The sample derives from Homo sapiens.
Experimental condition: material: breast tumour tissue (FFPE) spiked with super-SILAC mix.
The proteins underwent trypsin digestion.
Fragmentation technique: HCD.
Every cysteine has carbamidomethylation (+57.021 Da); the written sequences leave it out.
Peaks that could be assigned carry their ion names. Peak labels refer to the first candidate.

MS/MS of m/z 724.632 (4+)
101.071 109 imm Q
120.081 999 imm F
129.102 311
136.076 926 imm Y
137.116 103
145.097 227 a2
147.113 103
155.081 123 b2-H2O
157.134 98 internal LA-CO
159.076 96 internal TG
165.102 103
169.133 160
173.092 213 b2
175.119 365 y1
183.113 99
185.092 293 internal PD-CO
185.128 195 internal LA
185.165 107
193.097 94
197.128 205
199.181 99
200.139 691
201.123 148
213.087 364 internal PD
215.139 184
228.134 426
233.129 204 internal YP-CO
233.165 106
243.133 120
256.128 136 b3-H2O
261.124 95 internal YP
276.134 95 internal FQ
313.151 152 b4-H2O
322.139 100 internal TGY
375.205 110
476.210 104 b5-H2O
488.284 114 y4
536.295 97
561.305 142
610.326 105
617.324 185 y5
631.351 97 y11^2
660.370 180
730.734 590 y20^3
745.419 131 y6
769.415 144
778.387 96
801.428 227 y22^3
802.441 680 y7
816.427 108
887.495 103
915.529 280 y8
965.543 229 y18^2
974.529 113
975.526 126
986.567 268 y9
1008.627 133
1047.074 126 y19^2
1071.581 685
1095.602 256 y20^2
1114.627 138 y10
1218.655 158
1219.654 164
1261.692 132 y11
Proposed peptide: ATTGYPDPYGGEKLALFQAIGKEVVDR
Confidence: 99%
Molecular formula: C131H203N33O41; Calculated monoisotopic mass: 2894.4814 Da; Matched intensity: 60%; Bond coverage: 14 of 26